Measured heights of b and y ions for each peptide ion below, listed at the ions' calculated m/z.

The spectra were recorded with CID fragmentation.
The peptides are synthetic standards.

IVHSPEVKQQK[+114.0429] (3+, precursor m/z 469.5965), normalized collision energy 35
213.160   12 = b2
261.156   17 = y1
323.188   2 = y4²⁺
332.177   6 = b6²⁺
350.219   11 = b3
372.722   24 = y5²⁺
381.711   3 = b7²⁺
389.214   2 = y2
437.251   8 = b4
445.758   11 = b8²⁺
485.769   6 = y7²⁺
509.788   5 = b9²⁺
517.273   3 = y3
529.285   20 = y8²⁺
534.303   2 = b5
573.817   27 = b10²⁺
597.815   100 = y9²⁺
645.368   8 = y4
647.349   31 = y10²⁺
663.346   21 = b6
744.436   4 = y5
762.414   8 = b7
890.509   2 = b8
970.532   2 = y7

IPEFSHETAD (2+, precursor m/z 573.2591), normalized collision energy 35
205.082   3 = y2
211.144   3 = b2
286.619   2 = y5²⁺
306.130   2 = y3
340.187   3 = b3
356.177   2 = b6²⁺
420.698   2 = b7²⁺
435.172   2 = y4
468.191   2 = y8²⁺
471.222   17 = b8²⁺
487.255   5 = b4
506.740   37 = b9²⁺
516.717   100 = y9²⁺
659.263   4 = y6
711.346   5 = b6
806.332   6 = y7
840.389   8 = b7
935.374   9 = y8
941.436   6 = b8
1012.473   2 = b9
1032.427   10 = y9

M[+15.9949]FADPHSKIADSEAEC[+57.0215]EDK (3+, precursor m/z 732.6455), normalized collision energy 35
262.140   3 = y2
295.111   7 = b2
366.148   11 = b3
376.150   1 = y6²⁺
391.182   2 = y3
401.663   3 = b7²⁺
440.671   1 = y7²⁺
465.711   8 = b8²⁺
481.175   30 = b4
484.187   2 = y8²⁺
522.253   13 = b9²⁺
541.701   1 = y9²⁺
551.213   10 = y4
557.771   13 = b10²⁺
577.219   3 = y10²⁺
578.228   1 = b5
615.285   19 = b11²⁺
633.761   3 = y11²⁺
658.801   11 = b12²⁺
680.256   14 = y5
697.809   15 = y12²⁺
715.287   46 = b6
723.322   43 = b13²⁺
741.325   1 = y13²⁺
751.293   25 = y6
758.840   9 = b14²⁺
802.319   2 = b7
809.854   3 = y14²⁺
823.362   7 = b15²⁺
858.381   100 = y15²⁺
880.335   10 = y7
903.377   2 = b16²⁺
915.894   17 = y16²⁺
930.414   2 = b8
951.413   28 = y17²⁺
967.367   25 = y8
1024.947   11 = y18²⁺
1043.498   2 = b9
1082.394   22 = y9
1114.535   1 = b10
1153.431   18 = y10
1229.562   1 = b11
1266.515   3 = y11

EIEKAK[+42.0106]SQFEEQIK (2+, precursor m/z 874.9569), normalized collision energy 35
260.197   3 = y2
372.177   4 = b3
388.255   7 = y3
500.271   6 = b4
517.298   19 = y4
552.290   5 = b9²⁺
571.309   12 = b5
589.806   3 = y9²⁺
616.812   1 = b10²⁺
625.325   1 = y10²⁺
646.341   18 = y5
681.333   6 = b11²⁺
689.372   53 = y11²⁺
741.414   36 = b6
745.362   27 = b12²⁺
753.894   46 = y12²⁺
793.409   32 = y6
801.904   12 = b13²⁺
810.436   25 = y13²⁺
828.446   8 = b7
921.468   21 = y7
956.505   9 = b8
1008.500   100 = y8
1103.573   8 = b9
1178.605   78 = y9
1232.616   18 = b10
1249.642   80 = y10
1361.658   14 = b11
1377.737   8 = y11
1489.717   12 = b12
1506.780   2 = y12
1602.801   10 = b13

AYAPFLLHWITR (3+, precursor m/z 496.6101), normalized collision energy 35
235.108   15 = b2
306.145   9 = b3
543.316   1 = y8²⁺
591.843   76 = y9²⁺
627.361   100 = y10²⁺
708.893   5 = y11²⁺

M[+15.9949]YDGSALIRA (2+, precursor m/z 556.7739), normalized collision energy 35
246.156   23 = y2
311.106   26 = b2
344.211   3 = y7²⁺
359.240   22 = y3
426.133   17 = b3
472.324   23 = y4
483.154   5 = b4
512.250   100 = b9²⁺
543.361   20 = y5
570.186   3 = b5
630.393   7 = y6
641.224   3 = b6
687.415   30 = y7
754.308   11 = b7
802.442   48 = y8
867.392   14 = b8
965.505   7 = y9